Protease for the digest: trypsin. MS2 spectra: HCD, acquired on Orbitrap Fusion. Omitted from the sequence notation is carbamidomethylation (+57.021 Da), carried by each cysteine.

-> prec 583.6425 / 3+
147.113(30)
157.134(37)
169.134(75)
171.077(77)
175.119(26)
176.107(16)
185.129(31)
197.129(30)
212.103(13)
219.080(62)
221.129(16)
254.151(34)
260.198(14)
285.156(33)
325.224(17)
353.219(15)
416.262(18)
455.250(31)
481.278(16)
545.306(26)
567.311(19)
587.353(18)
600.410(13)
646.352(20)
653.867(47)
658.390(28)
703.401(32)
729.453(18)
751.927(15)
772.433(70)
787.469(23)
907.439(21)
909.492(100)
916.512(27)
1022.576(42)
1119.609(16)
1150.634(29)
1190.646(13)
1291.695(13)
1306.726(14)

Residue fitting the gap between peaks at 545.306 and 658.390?
Between the peaks lies a gap of 113.084, matching leucine or isoleucine (L/I), for which the residue mass is 113.084.

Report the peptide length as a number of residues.
15 residues.

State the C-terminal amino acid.
R, arginine.

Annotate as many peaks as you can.
y1: 175.119
y3: 416.262
y4: 545.306
y5: 658.390
y6: 772.433
y7: 909.492
y7²⁺: 455.250
y8: 1022.576
y9: 1150.634
y11: 1306.726
y11²⁺: 653.867
y12²⁺: 703.401
y13²⁺: 751.927
y9-NH3²⁺: 567.311
a2: 219.080
internal PV-CO: 169.134
internal PV: 197.129
internal PVG: 254.151
internal GVQ: 285.156
internal PVGV: 353.219
internal PVGVQ: 481.278

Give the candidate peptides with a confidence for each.
DMPVGVQIHNIELQR
P(correct): 0.99